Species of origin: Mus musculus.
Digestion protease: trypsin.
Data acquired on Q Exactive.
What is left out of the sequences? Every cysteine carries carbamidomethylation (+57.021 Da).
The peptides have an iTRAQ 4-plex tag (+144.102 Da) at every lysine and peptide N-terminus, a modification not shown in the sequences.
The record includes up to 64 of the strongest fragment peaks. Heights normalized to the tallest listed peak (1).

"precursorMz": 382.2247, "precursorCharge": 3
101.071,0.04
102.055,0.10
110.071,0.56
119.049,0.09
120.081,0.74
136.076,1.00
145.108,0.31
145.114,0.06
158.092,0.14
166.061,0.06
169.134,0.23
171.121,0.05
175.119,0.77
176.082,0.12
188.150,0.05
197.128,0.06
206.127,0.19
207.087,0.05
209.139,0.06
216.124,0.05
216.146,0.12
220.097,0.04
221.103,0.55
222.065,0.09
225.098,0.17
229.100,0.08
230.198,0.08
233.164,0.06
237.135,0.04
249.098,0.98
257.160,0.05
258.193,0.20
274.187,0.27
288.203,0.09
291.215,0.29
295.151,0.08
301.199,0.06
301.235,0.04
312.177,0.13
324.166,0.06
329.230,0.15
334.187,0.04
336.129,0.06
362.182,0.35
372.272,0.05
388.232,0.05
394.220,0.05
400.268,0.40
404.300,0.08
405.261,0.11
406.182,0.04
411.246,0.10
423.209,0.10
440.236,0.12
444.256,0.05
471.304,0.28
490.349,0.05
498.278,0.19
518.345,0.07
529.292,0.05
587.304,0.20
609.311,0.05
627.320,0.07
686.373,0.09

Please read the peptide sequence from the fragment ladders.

For the precursor at m/z 382.2247 in charge state 3+, the neutral mass is 1143.652 Da.

Beginning at water plus a proton (19.018), read the y ions from the C-terminus:
y1 175.119: +156.101 = R
y2 274.187: +99.068 = V
y3 411.246: +137.059 = H
y4 498.278: +87.032 = S
y5 627.320: +129.042 = E
Subtract the last y ion from the whole peptide (MH+): 517.34 = a gap that could be K(+144.10) + T, after taking off the terminal +144.10

b series (read from the N-terminus; start 1.007, a proton):
b1 258.193: +257.186 = L/I with the terminal +144.10
b2 405.261: +147.068 = F
b3 518.345: +113.084 = L/I

The peptide comes out as IFLESHVR, calculated mass 1143.652 Da. The ladders do not distinguish L from I.

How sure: high
Labelled peaks: {"imm(E)": 102.055, "imm(H)": 110.071, "imm(F)": 120.081, "cleaved tag": 145.108, "y_1-NH3": 158.092, "y_1": 175.119, "y_3^2+": 206.127, "a_1": 230.198, "y_2-NH3": 257.160, "b_1": 258.193, "y_2": 274.187, "internal-SHV": 324.166, "y_3-NH3": 394.220, "b_2": 405.261, "y_3": 411.246, "a_3": 490.349, "y_4": 498.278, "b_3": 518.345, "y_5-H2O": 609.311, "y_5": 627.320}